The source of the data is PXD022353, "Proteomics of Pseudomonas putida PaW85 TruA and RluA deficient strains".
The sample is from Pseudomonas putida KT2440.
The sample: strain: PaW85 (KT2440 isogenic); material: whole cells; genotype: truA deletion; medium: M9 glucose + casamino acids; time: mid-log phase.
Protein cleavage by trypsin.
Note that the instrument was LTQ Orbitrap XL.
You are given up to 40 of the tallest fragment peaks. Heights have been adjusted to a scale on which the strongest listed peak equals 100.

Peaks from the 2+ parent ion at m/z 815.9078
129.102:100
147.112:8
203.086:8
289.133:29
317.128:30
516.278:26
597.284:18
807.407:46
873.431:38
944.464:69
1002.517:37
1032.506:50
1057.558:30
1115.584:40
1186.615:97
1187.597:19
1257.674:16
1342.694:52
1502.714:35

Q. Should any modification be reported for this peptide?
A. Yes. Mods: carbamidomethylation on C2.

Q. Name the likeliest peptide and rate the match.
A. {"KC(cam)GVELAEIDQSGPK": "99%"}

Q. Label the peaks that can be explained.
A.
* 129.102 = y1-H2O
* 944.464 = y9
* 1342.694 = y13
* 807.407 = precursor-NH3^2
* 873.431 = y8
* 1502.714 = y14
* 317.128 = C(cam)GV internal
* 1057.558 = y10
* 289.133 = b2
* 516.278 = y5
* 147.112 = y1

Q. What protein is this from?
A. Glycine--tRNA ligase beta subunit (glyS, Q88RR9), residues 97 to 111.